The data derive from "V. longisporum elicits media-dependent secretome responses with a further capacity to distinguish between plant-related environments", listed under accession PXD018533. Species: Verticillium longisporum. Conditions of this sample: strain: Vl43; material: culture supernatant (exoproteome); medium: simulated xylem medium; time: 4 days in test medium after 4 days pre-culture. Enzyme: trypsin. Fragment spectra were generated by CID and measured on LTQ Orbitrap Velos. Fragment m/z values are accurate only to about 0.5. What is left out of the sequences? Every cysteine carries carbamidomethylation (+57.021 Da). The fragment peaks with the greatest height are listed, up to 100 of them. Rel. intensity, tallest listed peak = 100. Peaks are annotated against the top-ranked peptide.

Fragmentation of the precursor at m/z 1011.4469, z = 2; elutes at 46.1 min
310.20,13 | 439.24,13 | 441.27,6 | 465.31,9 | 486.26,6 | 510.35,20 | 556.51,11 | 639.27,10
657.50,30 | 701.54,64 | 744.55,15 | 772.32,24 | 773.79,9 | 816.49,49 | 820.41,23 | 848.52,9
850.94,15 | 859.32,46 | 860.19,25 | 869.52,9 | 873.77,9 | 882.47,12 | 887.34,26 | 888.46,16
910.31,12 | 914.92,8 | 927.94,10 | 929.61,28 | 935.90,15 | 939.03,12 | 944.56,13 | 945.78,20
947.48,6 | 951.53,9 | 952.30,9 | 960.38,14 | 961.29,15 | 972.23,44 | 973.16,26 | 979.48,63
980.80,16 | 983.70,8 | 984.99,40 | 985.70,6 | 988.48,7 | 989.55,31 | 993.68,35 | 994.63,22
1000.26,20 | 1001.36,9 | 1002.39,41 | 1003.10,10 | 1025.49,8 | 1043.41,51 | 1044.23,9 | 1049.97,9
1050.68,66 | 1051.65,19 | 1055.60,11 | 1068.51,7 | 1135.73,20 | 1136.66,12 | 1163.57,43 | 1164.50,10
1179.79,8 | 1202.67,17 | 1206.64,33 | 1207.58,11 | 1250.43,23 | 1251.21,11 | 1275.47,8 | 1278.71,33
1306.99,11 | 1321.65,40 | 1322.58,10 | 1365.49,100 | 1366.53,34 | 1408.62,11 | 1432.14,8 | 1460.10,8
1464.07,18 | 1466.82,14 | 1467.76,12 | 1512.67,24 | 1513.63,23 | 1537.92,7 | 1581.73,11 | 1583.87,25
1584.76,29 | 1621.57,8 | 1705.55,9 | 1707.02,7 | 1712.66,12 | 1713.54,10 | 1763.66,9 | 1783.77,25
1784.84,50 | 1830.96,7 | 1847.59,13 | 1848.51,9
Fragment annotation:
y11 1365.49
y8 1050.68
y5 701.54
y7 979.48
b10 1043.41
y6 816.49
b8 859.32
y9 1163.57
p-H2O^2 1002.39
b12 1321.65
y11+i 1366.53
b11 1206.64
y10 1278.71
b6 657.50
y13+i 1584.76
b8+i 860.19
y13 1583.87
y15 1783.77
y12 1512.67
y12+i 1513.63
b5 510.35
y8+i 1051.65
y16^2 961.29
b7 744.55
b4 439.24
b3 310.20
y14 1712.66
b11+i 1207.58
b13 1408.62
y14+i 1713.54
b12+i 1322.58
b6-H2O 639.27
y9+i 1164.50
b10+i 1044.23
b10-H2O 1025.49
b16-NH3 1830.96
b14 1537.92
Leading candidate: THAEAFSDIAYDSEYFR
P(correct): 0.99
PTMs: none; Elemental formula: C91H124N22O31; Theoretical neutral mass: 2020.8803 Da; Precursor mass error: -0.5 ppm; Intensity explained: 53%; Bond coverage: 14 of 16; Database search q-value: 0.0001; Neutral mass: 2020.879 Da